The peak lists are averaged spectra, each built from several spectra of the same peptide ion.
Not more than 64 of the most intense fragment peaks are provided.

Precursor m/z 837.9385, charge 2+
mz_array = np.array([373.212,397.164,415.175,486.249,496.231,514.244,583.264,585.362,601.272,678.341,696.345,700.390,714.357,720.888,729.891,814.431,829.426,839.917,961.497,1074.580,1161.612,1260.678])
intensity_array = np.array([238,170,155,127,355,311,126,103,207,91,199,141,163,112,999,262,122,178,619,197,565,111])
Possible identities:
  TDPTVSIFNDIVTPR | very strong, 99%
Modified residues: none
Molecular formula: C74H119N19O25
Share of listed intensity explained: 93%
Order not fixed by the main ion series: T1-D2, P3-T4, I11-V12, T13-R15
Interpreted peaks: 373.212 -> y3; 397.164 -> b4-H2O; 415.175 -> b4; 486.249 -> a5; 496.231 -> b5-H2O; 514.244 -> b5; 583.264 -> b6-H2O; 585.362 -> y5; 601.272 -> b6; 696.345 -> b7-H2O; 700.390 -> y6; 714.357 -> b7; 720.888 -> y13-H2O++; 729.891 -> y13++; 814.431 -> y7; 961.497 -> y8; 1074.580 -> y9; 1161.612 -> y10; 1260.678 -> y11

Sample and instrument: This one is from Zea mays. Fragmentation technique: CID.